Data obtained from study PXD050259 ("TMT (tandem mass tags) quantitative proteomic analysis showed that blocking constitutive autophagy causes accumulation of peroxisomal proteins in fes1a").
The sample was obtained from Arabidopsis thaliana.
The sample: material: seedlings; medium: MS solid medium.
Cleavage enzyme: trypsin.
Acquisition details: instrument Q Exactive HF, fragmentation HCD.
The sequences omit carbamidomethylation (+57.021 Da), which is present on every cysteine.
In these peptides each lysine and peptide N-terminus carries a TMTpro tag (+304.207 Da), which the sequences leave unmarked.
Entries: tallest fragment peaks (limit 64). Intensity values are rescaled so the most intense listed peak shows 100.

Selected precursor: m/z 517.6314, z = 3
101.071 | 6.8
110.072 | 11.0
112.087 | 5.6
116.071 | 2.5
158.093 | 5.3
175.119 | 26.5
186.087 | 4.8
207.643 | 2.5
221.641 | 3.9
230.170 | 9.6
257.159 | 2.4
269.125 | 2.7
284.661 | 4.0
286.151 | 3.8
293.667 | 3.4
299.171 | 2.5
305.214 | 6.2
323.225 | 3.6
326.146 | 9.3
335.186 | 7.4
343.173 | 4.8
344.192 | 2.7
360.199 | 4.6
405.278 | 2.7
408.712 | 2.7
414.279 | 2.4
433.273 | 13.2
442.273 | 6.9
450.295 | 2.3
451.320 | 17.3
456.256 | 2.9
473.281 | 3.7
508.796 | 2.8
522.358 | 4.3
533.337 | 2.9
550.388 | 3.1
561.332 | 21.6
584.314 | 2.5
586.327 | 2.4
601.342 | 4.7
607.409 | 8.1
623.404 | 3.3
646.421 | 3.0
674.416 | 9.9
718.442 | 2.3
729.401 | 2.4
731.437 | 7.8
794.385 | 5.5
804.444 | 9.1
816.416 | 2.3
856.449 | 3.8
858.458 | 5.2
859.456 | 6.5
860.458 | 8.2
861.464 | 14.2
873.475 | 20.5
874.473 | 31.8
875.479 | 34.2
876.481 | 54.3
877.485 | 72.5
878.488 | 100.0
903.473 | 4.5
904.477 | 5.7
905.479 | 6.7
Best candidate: HSGTEQGVK
How sure: 0.90
Modified residues: only the fixed ones
Calculated monoisotopic mass: 1549.8710 Da
Precursor error: +0.9 ppm
Backbone bonds with an ion: 7 of 8
Measured neutral mass: 1549.872 Da
Residues the ladder does not order: S2-G3
Peak labels: 101.07 (imm(Q)), 110.07 (imm(H)), 221.64 (b1^2+), 284.66 (b3-H2O^2+), 293.67 (b3^2+), 305.21 (tag ion), 335.19 (b4-H2O^2+), 344.19 (b4^2+), 408.71 (b5^2+), 414.28 (a1), 442.27 (b1), 451.32 (y1), 550.39 (y2), 586.33 (b3), 607.41 (y3), 718.44 (y4-NH3), 816.42 (b5)